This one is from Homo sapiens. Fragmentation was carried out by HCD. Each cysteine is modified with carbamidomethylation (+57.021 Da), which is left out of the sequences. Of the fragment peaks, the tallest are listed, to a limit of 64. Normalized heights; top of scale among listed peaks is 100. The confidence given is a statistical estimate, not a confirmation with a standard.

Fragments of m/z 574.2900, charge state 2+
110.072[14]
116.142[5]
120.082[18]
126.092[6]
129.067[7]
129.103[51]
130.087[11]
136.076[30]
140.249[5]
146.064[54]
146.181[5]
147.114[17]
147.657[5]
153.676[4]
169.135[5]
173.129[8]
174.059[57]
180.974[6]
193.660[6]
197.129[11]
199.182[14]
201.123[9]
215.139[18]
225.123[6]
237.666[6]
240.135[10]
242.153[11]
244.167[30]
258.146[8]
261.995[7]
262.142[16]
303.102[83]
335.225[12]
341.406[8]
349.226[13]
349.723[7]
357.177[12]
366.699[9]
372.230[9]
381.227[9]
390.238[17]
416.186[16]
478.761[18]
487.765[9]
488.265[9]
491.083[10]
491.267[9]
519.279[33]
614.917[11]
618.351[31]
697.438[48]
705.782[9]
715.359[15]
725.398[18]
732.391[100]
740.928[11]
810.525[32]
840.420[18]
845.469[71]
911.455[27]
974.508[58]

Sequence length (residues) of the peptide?
The peptide is 9 residues long.

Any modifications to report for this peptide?
Yes (acetylation on the N-terminus).

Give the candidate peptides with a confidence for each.
1. [Acetyl]-MEINVEKDK (prob. 99%)

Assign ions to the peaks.
129.103 y1-H2O; 130.087 y1-NH3; 146.064 a1; 147.114 y1; 174.059 b1; 240.135 EK-H2O internal; 258.146 EK internal; 262.142 y2; 303.102 b2; 357.177 EIN internal; 366.699 y6^2; 372.230 y3-H2O; 390.238 y3; 416.186 b3; 478.761 y8-H2O^2; 487.765 y8^2; 488.265 y8^2 13C; 519.279 y4; 618.351 y5; 715.359 y6-NH3; 732.391 y6; 845.469 y7; 974.508 y8

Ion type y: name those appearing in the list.
y1, y2, y3, y4, y5, y6, y7 and y8.

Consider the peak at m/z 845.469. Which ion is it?
For m/z 845.469, the assignment is y7: the last 7 residues (INVEKDK), charge 1+.

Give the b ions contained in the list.
b1, b2 and b3.